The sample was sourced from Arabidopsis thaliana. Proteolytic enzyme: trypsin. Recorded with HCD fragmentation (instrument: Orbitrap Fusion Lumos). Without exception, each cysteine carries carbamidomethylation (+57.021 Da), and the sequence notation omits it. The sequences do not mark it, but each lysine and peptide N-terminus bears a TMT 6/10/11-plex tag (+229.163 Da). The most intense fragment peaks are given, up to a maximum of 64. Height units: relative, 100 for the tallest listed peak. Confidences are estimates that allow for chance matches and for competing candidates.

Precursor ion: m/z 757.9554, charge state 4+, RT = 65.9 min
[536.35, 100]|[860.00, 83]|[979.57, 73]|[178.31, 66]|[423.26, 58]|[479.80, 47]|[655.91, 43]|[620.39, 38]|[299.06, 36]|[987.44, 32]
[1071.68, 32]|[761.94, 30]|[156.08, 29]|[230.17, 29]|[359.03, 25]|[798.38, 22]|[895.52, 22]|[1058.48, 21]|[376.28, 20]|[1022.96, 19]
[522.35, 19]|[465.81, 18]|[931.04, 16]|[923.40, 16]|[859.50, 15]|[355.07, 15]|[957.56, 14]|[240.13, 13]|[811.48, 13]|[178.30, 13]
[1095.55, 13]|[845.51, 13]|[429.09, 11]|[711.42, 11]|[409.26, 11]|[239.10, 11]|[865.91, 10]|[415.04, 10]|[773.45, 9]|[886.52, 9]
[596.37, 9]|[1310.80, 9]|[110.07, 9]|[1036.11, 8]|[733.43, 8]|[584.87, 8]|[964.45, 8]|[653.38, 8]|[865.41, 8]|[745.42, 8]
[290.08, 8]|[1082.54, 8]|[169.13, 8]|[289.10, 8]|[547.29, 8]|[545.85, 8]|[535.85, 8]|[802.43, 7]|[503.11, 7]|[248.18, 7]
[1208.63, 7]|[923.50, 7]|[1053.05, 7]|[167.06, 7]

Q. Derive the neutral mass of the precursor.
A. A neutral mass of 3027.792 Da follows from (m/z − 1.00728) × 4.

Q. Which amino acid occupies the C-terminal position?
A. Lysine [K].

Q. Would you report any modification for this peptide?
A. No, there is none to report.

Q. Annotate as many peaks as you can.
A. 536.35 b5++; 860.00 y11++; 979.57 y14++; 423.26 b3++; 479.80 b4++; 655.91 b8++; 620.39 b7++; 1071.68 b5+; 761.94 y9++; 230.17 whole tag; 895.52 y12++; 376.28 y1+; 931.04 y13++; 240.13 internal-PAA; 811.48 y10++; 845.51 b3+; 711.42 y8++; 886.52 y12-H2O++; 596.37 y6++; 1310.80 b8+; 1036.11 y15++; 733.43 y4+; 584.87 b6++; 653.38 y14+++; 545.85 y5++

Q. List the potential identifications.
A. KEEILPAAPVTTETKVEEK 0.99

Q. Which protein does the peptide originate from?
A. Patellin-2 (PATL2, Q56ZI2), residues 211 to 229 (shared; other genes: 3).

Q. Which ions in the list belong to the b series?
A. b3, b4, b5, b6, b7 and b8.

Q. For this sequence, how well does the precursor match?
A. The theoretical m/z is 757.9542, which gives an error of +1.5 ppm.